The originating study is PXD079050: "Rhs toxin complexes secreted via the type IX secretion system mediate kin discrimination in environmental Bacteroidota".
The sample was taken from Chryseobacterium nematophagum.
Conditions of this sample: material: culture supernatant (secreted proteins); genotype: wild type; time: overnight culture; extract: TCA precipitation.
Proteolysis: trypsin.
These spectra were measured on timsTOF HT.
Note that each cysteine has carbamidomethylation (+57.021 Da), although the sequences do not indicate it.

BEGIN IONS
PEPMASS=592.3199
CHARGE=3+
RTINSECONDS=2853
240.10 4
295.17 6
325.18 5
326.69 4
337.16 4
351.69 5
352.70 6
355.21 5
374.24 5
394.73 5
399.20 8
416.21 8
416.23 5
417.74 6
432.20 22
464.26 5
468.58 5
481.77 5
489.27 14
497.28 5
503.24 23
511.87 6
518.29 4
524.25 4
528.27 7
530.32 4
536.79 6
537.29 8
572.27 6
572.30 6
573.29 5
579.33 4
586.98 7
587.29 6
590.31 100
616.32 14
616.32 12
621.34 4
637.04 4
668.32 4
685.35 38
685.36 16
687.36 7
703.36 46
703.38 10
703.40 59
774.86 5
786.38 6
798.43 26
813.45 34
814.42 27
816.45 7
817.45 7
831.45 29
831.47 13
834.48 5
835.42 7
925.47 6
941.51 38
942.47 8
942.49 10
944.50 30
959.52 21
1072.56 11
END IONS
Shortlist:
  AALFAIDEIQEEKGIK (confidence 60%)
Annotated peaks: 703.40 = y6, 831.45 = y7, 416.23 = y7²⁺, 537.29 = y9²⁺, 944.50 = b9, 1072.56 = b10, 814.42 = y7-NH3, 464.26 = y8-NH3²⁺